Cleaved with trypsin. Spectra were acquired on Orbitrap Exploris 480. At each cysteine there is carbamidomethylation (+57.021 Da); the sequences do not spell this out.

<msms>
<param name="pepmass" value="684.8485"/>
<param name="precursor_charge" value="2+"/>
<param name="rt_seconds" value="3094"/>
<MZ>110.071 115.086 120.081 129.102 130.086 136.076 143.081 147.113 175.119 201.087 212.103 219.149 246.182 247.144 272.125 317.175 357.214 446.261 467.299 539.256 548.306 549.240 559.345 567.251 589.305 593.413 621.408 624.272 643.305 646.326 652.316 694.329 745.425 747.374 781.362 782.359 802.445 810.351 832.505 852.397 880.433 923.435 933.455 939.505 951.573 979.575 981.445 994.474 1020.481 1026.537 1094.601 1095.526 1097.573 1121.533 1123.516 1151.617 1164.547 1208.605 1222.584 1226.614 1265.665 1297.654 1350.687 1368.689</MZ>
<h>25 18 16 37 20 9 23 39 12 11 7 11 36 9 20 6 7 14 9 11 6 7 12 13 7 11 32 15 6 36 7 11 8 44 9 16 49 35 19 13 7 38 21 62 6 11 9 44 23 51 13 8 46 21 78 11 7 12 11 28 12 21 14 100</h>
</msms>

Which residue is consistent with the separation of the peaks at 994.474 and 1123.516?
Difference 129.042, in line with glutamate (E) (residue mass 129.043).

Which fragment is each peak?
110.071: immonium H, 115.086: a2, 129.102: y1-H2O, 130.086: y1-NH3, 143.081: b2, 147.113: y1, 201.087: internal AE, 246.182: y2, 272.125: b3, 357.214: y3-H2O, 446.261: y4, 539.256: a6, 549.240: b6-H2O, 559.345: y5, 567.251: b6, 624.272: b7, 745.425: y6, 782.359: a8, 802.445: y7, 810.351: b8, 923.435: b9, 939.505: y8, 994.474: b10, 1026.537: y9, 1095.526: a11, 1097.573: y10, 1123.516: b11, 1208.605: y11-H2O, 1222.584: b12, 1226.614: y11, 1297.654: y12, 1368.689: prec

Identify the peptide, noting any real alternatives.
AAEASHGWLAEVK
Est. probability: 0.99

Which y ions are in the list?
y1, y2, y4, y5, y6, y7, y8, y9, y10, y11 and y12.

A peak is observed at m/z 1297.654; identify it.
The identity of the m/z 1297.654 peak is y12: the last 12 residues (AEASHGWLAEVK), charge 1+.